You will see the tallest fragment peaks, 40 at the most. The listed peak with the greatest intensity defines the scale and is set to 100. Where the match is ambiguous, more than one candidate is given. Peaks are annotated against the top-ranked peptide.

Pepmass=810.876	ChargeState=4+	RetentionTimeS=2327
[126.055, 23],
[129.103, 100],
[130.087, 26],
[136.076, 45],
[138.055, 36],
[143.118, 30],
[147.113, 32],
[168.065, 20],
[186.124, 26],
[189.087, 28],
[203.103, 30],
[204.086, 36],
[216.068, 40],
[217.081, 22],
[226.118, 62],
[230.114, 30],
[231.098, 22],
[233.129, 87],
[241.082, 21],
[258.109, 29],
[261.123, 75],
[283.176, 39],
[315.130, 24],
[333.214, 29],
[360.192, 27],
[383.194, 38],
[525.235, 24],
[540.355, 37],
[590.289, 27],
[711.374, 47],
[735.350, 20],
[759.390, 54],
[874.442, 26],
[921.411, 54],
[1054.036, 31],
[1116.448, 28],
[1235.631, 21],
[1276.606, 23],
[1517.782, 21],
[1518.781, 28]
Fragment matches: 147.11 y1 +K; 333.21 y3 +SV; 735.35 y7; 921.41 y9 +GE; 1235.63 y12 +SVK; 1517.78 y15 +PGK; 759.39 y15^2; 874.44 y17^2 +TE; 1054.04 y20^2 +PYV; 258.11 b2 +QE; 315.13 b3 +G; 129.10 y1-H2O; 130.09 y1-NH3; 241.08 b2-NH3; 525.24 b5-H2O; 1116.45 b11-H2O; 230.11 a2; 283.18 internal PGK; 360.19 internal PYV; 136.08 immonium Y; 1518.78 y15 isotope
Putative peptide: QEGLDSSDTSNPYVTEPGKSVKGEGETDSVK
How sure: 90%
Modified residues: none | Formula: C134H214N36O57 | Bond coverage: 10 of 30 | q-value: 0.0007 | Protein match: Uncharacterized protein (ALT_0428, A0AAN4T6T0) | Position in protein: 124-154

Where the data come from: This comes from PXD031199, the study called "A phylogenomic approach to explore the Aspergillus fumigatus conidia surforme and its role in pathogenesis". The sample: material: conidial surface peptides (trypsin shaving); medium: potato dextrose agar. Peptides were generated by digestion with trypsin. Spectra were acquired on Q Exactive HF.